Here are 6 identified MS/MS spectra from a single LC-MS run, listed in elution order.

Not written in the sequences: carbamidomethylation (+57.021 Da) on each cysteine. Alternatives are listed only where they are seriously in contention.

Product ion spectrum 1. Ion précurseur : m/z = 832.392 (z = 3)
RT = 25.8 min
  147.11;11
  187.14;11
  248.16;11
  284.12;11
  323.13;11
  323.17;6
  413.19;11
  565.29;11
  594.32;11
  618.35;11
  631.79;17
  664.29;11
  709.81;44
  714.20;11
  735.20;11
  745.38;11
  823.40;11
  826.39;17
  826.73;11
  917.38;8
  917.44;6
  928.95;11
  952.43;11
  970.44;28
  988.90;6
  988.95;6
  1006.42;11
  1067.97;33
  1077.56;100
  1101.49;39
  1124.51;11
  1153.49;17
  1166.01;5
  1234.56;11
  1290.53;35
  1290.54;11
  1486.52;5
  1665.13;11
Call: TLDTAHHDDFHQPNFTDAAITK [fairly confident, 90%]
Fragment ions: 147.11 = y1, 187.14 = a2, 248.16 = y2, 594.32 = y11-H2O²⁺, 618.35 = y6, 709.81 = b12²⁺, 745.38 = y13²⁺, 826.39 = p-H2O³⁺, 928.95 = y16²⁺, 988.95 = y17-NH3²⁺, 1006.42 = b9, 1067.97 = b19²⁺, 1077.56 = y10, 1124.51 = b20²⁺, 1153.49 = b10, 1166.01 = b21-H2O²⁺, 1290.54 = b11

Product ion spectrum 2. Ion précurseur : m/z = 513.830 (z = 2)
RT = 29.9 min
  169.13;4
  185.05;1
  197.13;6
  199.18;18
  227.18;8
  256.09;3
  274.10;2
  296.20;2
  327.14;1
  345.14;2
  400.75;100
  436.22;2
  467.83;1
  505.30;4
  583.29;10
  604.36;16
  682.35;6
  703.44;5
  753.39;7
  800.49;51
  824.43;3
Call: LLPVVVTASK [fairly confident, 90%]
Fragment ions: 169.13 = internal-PV-CO, 197.13 = internal-PV, 199.18 = a2, 227.18 = b2, 296.20 = internal-PVV, 400.75 = y8²⁺, 505.30 = y5, 604.36 = y6, 703.44 = y7, 800.49 = y8

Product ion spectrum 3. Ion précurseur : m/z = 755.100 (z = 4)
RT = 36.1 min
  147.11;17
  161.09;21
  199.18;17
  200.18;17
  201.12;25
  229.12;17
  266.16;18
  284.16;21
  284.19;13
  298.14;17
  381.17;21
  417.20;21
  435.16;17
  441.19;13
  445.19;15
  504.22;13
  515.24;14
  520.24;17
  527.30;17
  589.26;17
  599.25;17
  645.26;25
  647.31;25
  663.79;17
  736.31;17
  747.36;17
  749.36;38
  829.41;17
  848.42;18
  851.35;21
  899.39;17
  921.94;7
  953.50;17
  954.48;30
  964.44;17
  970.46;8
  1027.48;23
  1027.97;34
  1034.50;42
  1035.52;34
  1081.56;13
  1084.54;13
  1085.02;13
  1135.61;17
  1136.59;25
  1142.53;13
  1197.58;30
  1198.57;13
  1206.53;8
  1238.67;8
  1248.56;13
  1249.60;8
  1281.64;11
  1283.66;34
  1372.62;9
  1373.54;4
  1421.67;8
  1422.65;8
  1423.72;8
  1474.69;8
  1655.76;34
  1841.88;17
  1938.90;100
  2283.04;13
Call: STLDSMTDIDPSVYASHYWVSSQYHK [fairly confident, 90%]
Fragment ions: 147.11 = y1, 161.09 = a2, 266.16 = y2-H2O, 284.16 = b3-H2O, 417.20 = b4, 435.16 = internal-DSMT, 504.22 = b5, 736.31 = b7, 749.36 = y6, 848.42 = y7, 851.35 = b8, 964.44 = b9, 1027.48 = y17²⁺, 1034.50 = y8, 1197.58 = y9, 1248.56 = y21-H2O²⁺, 1421.67 = y11, 1474.69 = y12-H2O, 1655.76 = y13, 1841.88 = y15, 1938.90 = y16

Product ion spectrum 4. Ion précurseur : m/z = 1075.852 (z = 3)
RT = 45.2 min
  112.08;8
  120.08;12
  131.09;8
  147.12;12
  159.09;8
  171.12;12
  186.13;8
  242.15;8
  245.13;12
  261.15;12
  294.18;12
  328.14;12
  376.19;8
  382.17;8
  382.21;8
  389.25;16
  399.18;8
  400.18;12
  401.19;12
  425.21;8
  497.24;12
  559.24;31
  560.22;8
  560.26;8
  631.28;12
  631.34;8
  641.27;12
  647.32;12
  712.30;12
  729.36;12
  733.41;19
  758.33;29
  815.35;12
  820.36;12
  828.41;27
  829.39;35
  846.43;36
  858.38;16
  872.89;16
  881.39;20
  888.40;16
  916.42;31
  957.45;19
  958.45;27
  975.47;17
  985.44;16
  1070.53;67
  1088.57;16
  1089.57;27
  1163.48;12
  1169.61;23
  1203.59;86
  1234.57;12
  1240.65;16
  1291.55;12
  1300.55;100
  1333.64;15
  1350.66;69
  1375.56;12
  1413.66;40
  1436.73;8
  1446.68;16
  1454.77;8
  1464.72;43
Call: VALQSDDVELVAVNDPFITTDYMTYMFK [fairly confident, 90%]
Fragment ions: 120.08 = Imm-F, 171.12 = b2, 294.18 = y2, 712.30 = b7-NH3, 820.36 = y6, 828.41 = b8, 829.39 = y13²⁺, 957.45 = b9, 1070.53 = b10, 1169.61 = b11, 1240.65 = b12, 1300.55 = y10, 1413.66 = y11, 1436.73 = b14-NH3

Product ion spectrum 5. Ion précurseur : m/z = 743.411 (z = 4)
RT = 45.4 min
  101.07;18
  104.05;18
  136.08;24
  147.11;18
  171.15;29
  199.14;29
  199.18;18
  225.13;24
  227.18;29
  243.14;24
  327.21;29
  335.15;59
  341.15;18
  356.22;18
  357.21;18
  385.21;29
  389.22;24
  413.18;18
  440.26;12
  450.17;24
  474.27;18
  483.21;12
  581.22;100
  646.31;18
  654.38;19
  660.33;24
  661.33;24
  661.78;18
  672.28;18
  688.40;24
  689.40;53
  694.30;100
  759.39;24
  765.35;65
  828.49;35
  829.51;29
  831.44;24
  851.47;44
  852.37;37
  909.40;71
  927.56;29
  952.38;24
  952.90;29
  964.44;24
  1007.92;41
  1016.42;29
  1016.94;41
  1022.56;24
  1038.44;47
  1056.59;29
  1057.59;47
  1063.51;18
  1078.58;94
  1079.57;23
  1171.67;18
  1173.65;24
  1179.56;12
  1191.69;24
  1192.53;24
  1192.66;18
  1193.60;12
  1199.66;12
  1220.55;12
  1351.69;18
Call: LLEPVYLVEIQAPENALGGIYSVLNQK [fairly confident, 90%]
Fragment ions: 101.07 = Imm-Q, 136.08 = Imm-Y, 147.11 = y1, 199.18 = a2, 227.18 = b2, 243.14 = y4-NH3²⁺, 327.21 = internal-VLN, 341.15 = internal-PEN, 356.22 = b3, 389.22 = y3, 688.40 = y6, 828.49 = b7, 851.47 = y7, 927.56 = b8, 1056.59 = b9, 1078.58 = y10, 1173.65 = y11-H2O, 1191.69 = y11

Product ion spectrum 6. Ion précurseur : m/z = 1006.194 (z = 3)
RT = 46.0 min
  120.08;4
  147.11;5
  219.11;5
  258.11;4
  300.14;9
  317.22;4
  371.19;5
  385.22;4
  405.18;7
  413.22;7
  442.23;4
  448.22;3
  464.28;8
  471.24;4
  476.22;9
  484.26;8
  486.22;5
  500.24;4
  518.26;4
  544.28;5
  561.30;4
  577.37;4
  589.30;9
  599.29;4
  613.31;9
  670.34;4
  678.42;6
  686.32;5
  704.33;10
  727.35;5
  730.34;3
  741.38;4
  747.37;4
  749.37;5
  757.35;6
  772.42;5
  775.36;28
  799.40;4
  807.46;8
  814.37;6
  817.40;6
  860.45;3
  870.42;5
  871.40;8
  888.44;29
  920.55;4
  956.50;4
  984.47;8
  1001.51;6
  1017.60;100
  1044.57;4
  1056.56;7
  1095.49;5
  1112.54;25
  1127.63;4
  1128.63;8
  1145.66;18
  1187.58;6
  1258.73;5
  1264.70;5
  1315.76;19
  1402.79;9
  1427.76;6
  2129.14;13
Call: AFADALDAIPMALAENSGLQPIETLFAVK [confident, 99%]
Fragment ions: 120.08 = Imm-F, 147.11 = y1, 219.11 = b2, 258.11 = internal-ADA, 300.14 = internal-PMA, 317.22 = y3, 371.19 = internal-ADAL, 405.18 = b4, 413.22 = internal-AIPM, 464.28 = y4, 476.22 = b5, 561.30 = a6, 577.37 = y5, 589.30 = b6, 678.42 = y6, 686.32 = b7-H2O, 704.33 = b7, 747.37 = a8, 757.35 = b8-H2O, 775.36 = b8, 807.46 = y7, 860.45 = a9, 870.42 = b9-H2O, 888.44 = b9, 920.55 = y8, 1017.60 = y9, 1056.56 = y20-NH3²⁺, 1127.63 = y10-H2O, 1128.63 = y10-NH3, 1145.66 = y10, 1187.58 = b12, 1258.73 = y11, 1315.76 = y12, 1402.79 = y13, 2129.14 = y20

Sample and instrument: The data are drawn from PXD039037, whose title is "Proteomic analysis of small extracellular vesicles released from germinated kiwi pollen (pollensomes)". The biological source of the sample is Actinidia chinensis. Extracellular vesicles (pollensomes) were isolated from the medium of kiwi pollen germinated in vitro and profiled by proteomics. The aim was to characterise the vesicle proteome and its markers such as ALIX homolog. Sample details: material: extracellular vesicles from pollen; treatment: germinated pollen; medium: germination medium (10% sucrose, boric acid, calcium nitrate). Protein cleavage by trypsin. Note that the instrument was TripleTOF 6600.